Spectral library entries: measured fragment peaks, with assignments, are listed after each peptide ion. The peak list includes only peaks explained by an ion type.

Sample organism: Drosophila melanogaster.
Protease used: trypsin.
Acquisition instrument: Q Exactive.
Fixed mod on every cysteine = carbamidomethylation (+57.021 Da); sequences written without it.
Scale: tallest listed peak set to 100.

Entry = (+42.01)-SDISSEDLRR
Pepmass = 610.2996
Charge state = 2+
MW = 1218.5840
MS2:
488.2639  100 y8²⁺
86.0969  65 L/I immonium
845.4109  40 y7-NH3
601.2936  39 precursor-H2O²⁺
175.1187  35 y1
227.0660  18 b2-H2O
358.1606  17 b3
444.3029  17 y3
330.1656  15 a3
431.7220  14 y7²⁺
862.4368  14 y7
758.3800  13 y6-NH3
445.1912  11 b4
201.1234  11 IS internal
545.7785  10 y9²⁺
112.0871  10 R-NH3 immonium
1045.4824  9 b9
844.4233  8 y7-H2O
388.2063  6 y6²⁺
245.0765  6 b2
775.4024  5 y6
88.0398  5 D immonium
542.3048  4 y4-NH3
427.1844  4 b4-H2O
559.3313  4 y4
479.2603  4 y8-H2O²⁺
671.3467  4 y5-NH3
427.2786  4 y3-NH3
316.1504  3 DIS internal
757.3950  3 y6-H2O
229.1173  3 DI internal
ID confidence: 98%

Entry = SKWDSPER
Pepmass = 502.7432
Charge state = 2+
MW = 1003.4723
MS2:
84.0813  100 K-NH3 immonium
789.3504  63 y6
70.0657  63 P immonium
102.0551  46 E immonium
488.2458  45 y4
175.1186  43 y1
84.0449  40 E-H2O immonium
216.1338  33 b2
603.2690  32 y5
159.0913  20 W immonium
112.0873  12 R-NH3 immonium
493.7389  11 precursor-H2O²⁺
ID confidence: 95%

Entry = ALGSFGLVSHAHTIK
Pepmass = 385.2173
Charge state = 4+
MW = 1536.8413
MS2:
120.0808  100 F immonium
157.1335  57 a2
129.1022  46 y1-H2O
147.1127  33 y1
397.2182  27 y7²⁺
353.7015  20 y6²⁺
185.1279  18 b2
130.0860  17 y1-NH3
447.2535  16 y8²⁺ 13C
531.8092  16 y10²⁺
446.7531  15 y8²⁺
793.4267  15 y7
110.0716  13 H immonium
569.3406  12 y5
361.2445  11 y3
892.4907  11 y8
ID confidence: 99%

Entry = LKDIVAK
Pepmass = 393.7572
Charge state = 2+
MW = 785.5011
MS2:
129.1021  100 y1-H2O
86.0968  55 L/I immonium
545.3282  34 y5
84.0811  24 K-NH3 immonium
147.1125  18 y1
218.1494  16 y2
337.2149  11 y6²⁺
673.4261  11 y6
328.1863  10 DIV internal
130.0861  9 y1-NH3
317.2181  9 y3
229.1178  9 DI internal
328.7019  8 y6-NH3²⁺
72.0813  5 V immonium
430.3009  4 y4
527.3173  3 y5-H2O
357.2122  3 b3
242.1859  3 b2
456.2802  3 KDIV internal
200.1393  3 y2-H2O
201.1232  3 y2-NH3
225.1589  3 b2-NH3
399.2237  3 DIVA internal
244.1283  1 KD internal
569.3625  1 b5
101.1076  1 K immonium
470.3007  1 b4
442.3040  1 a4
385.2458  1 precursor-NH3²⁺
ID confidence: 99%